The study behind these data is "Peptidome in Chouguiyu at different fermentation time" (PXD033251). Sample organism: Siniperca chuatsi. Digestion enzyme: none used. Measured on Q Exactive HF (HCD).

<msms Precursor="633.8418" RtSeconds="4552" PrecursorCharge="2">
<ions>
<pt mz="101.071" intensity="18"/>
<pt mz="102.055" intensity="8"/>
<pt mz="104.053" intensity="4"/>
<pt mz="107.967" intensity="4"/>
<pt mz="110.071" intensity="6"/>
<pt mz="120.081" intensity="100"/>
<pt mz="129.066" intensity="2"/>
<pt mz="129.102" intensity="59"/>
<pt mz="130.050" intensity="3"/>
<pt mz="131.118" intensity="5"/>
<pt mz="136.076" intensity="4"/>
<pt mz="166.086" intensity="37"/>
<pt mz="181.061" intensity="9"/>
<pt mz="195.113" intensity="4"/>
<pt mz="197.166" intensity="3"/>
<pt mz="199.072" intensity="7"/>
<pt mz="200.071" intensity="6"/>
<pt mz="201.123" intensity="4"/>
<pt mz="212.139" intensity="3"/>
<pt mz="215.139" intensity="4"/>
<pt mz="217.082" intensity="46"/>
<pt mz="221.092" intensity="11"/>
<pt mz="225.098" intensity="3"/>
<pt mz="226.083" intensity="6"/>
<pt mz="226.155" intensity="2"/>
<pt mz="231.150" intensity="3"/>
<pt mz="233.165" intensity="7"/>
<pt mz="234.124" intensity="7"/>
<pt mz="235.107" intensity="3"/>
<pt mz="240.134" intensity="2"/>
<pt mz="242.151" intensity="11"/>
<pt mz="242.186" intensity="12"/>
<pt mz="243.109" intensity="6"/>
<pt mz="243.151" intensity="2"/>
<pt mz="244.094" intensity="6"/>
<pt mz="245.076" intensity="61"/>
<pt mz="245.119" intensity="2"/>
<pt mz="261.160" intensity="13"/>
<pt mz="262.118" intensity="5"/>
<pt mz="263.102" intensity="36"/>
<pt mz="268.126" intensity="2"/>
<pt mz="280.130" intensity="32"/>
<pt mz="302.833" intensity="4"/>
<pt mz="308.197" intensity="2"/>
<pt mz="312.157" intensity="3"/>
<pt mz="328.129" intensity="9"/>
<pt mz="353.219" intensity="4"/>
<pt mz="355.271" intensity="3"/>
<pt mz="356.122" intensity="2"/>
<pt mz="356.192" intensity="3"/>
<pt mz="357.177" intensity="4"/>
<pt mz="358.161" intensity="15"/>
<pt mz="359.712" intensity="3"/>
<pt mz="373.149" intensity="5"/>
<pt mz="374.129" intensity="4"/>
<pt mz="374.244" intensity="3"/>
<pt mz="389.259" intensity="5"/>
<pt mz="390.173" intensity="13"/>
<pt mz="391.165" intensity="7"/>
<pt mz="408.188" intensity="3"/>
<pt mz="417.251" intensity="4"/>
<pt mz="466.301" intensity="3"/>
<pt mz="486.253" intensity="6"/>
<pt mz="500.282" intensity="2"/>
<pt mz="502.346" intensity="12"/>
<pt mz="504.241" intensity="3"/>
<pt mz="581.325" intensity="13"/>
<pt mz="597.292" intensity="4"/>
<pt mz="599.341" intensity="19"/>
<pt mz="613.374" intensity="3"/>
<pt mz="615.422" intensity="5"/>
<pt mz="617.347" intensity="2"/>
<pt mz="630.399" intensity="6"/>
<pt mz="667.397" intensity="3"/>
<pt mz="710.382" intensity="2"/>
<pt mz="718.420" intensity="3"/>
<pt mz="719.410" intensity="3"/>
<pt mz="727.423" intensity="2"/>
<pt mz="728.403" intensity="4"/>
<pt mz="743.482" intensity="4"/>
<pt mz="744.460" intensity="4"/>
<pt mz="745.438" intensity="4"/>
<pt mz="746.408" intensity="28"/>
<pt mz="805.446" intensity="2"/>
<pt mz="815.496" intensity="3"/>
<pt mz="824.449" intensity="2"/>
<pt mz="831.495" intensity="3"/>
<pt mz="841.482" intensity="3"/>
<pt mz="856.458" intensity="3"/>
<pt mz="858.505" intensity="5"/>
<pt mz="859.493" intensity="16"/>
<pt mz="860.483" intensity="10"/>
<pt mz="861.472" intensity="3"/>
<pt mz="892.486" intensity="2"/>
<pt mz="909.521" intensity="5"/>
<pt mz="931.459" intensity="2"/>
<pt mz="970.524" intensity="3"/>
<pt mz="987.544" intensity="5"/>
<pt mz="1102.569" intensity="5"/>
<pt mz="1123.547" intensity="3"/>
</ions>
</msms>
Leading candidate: DELKLFLQNF (confident)
Mods: none; Formula: C60H91N13O17; Calculated mass: 1265.6656 Da; Explained intensity: 61%; Bond coverage: 8 of 9; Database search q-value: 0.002; Observed mass: 1265.669 Da; Residues the ladder does not order: D1-E2
Fragment ions: 101.071 is immonium Q | 102.055 is immonium E | 120.081 is immonium F | 166.086 is y1 | 217.082 is a2 | 233.165 is LF-CO internal | 242.151 is LQ internal | 242.186 is LK internal | 243.109 is QN internal | 245.076 is b2 | 261.160 is LF internal | 262.118 is y2-H2O | 263.102 is y2-NH3 | 280.130 is y2 | 355.271 is LKL internal | 356.192 is LQN internal | 358.161 is b3 | 374.244 is LFL internal | 391.165 is y3-NH3 | 408.188 is y3 | 486.253 is b4 | 504.241 is y4-NH3 | 581.325 is b5-H2O | 599.341 is b5 | 728.403 is b6-H2O | 746.408 is b6 | 831.495 is a7 | 841.482 is b7-H2O | 859.493 is b7 | 892.486 is y7-NH3 | 909.521 is y7 | 970.524 is b8-NH3 | 987.544 is b8